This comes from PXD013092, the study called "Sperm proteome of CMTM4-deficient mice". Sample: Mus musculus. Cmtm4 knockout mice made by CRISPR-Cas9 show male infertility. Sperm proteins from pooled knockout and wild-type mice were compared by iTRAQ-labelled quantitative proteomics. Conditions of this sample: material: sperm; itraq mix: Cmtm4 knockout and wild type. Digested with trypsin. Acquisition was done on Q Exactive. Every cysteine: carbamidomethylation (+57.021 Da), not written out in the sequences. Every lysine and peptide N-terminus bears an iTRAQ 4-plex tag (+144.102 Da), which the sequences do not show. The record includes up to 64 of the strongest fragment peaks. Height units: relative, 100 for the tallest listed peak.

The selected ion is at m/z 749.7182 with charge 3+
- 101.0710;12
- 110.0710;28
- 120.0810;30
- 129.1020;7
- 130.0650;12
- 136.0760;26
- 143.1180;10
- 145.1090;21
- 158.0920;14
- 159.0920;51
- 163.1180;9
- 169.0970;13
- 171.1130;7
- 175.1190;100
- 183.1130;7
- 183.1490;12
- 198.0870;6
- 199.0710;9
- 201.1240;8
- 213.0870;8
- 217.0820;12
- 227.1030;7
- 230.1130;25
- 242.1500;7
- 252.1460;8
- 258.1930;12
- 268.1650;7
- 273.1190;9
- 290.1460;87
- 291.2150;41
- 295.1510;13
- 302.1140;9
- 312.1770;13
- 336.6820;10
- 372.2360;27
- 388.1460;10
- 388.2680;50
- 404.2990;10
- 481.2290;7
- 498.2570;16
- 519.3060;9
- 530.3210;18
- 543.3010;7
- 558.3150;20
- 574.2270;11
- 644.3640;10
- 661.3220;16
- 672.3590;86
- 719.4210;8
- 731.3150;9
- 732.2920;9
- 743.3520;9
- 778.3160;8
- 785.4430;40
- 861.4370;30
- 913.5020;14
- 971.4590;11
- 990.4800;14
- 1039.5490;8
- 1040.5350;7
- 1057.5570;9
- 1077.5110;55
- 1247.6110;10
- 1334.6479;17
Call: LNWNLQSGISELSYWHR
Conf.: confident, 99%
Molecular formula: C100[13C]3H151N28[15N]O28
Mass error: -1.2 ppm
Share of listed intensity explained: 63%
Bond coverage: 15 of 16
Source protein: Phospholipase B1, membrane-associated (Plb1, Q3TTY0)
Protein's organism: Mus musculus
Labelled peaks:
175.1190 → y1 +R
312.1770 → y2 +H
498.2570 → y3 +W
661.3220 → y4 +Y
861.4370 → y6 +LS
990.4800 → y7 +E
1077.5110 → y8 +S
1247.6110 → y10 +GI
1334.6479 → y11 +S
258.1930 → b1 +L
372.2360 → b2 +N
558.3150 → b3 +W
672.3590 → b4 +N
785.4430 → b5 +L
913.5020 → b6 +Q
1057.5570 → b8 +SG
158.0920 → y1-NH3
295.1510 → y2-NH3
481.2290 → y3-NH3
1039.5490 → b8-H2O
1040.5350 → b8-NH3
530.3210 → a3
644.3640 → a4
143.1180 → GI-CO internal
171.1130 → GI internal
183.1130 → IS-H2O internal
199.0710 → SE-H2O internal
201.1240 → IS internal
217.0820 → SE internal
242.1500 → LQ internal
273.1190 → QSG internal
101.0710 → immonium Q
110.0710 → immonium H
136.0760 → immonium Y
159.0920 → immonium W
145.1090 → cleaved tag